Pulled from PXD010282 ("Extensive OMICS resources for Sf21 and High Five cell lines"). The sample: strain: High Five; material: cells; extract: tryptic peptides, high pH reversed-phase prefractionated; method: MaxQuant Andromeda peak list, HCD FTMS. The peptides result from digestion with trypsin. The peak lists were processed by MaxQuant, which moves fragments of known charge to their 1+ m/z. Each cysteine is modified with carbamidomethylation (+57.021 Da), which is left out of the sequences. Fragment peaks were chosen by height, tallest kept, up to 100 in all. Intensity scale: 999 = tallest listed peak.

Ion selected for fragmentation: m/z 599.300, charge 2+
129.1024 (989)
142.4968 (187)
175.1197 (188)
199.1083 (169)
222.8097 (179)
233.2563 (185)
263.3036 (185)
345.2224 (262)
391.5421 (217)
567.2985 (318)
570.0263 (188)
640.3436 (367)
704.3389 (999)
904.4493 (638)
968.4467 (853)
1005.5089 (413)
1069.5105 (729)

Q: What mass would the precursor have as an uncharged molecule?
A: A neutral mass of 1196.585 Da follows from (m/z − 1.00728) × 2.

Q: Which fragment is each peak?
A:
175.1197 → y1+
199.1083 → internal-TP
345.2224 → y3+
567.2985 → prec-CH4SO++
640.3436 → y6-CH4SO+
704.3389 → y6+
904.4493 → y8-CH4SO+
968.4467 → y8+
1069.5105 → y9+

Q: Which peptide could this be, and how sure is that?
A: KTYTPM[Oxidation]DIGR (prob. 99%)